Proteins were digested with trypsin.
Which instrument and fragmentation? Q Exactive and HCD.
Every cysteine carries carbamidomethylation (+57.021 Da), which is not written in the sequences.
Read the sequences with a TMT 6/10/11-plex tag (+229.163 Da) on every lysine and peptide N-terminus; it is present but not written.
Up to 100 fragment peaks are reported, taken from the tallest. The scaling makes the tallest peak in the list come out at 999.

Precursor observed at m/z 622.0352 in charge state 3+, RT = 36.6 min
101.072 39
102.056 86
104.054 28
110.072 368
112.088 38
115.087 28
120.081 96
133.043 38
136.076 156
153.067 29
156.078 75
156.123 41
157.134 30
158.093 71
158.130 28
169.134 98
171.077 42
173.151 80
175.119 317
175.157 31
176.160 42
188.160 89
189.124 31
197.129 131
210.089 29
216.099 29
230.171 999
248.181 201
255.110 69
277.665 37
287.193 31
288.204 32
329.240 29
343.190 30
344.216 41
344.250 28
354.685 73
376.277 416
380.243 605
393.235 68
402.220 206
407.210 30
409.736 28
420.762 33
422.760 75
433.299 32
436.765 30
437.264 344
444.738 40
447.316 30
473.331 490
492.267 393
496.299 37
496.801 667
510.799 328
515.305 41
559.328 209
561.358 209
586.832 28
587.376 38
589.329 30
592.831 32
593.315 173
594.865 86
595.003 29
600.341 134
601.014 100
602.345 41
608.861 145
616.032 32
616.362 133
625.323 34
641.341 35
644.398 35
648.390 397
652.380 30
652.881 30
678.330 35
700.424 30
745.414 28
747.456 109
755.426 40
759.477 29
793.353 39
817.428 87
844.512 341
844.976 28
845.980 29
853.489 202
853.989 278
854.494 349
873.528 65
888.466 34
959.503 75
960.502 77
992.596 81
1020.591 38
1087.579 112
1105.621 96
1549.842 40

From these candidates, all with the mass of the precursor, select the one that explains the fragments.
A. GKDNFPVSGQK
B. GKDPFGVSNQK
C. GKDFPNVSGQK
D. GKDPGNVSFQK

A, which is GKDNFPVSGQK. Matched b and y ions: 18 for A, 5 for B, 11 for C and 5 for D.

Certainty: very high, 99%
Fragment annotation: 101.07 is imm Q; 120.08 is imm F; 230.17 is intact tag; 287.19 is b1; 376.28 is y1; 380.24 is b3(2+); 422.76 is y6(2+); 437.26 is b4(2+); 496.30 is y7(2+); 510.80 is b5(2+); 559.33 is b6(2+); 561.36 is y3; 600.34 is b7-NH3(2+); 608.86 is b7(2+); 616.03 is parent-H2O(3+); 616.36 is parent-NH3(3+); 648.39 is y4; 652.38 is b8(2+); 652.88 is b8(2+) 13C; 747.46 is y5; 759.48 is b3; 844.51 is y6; 873.53 is b4; 992.60 is a5; 1020.59 is b5; 1105.62 is y8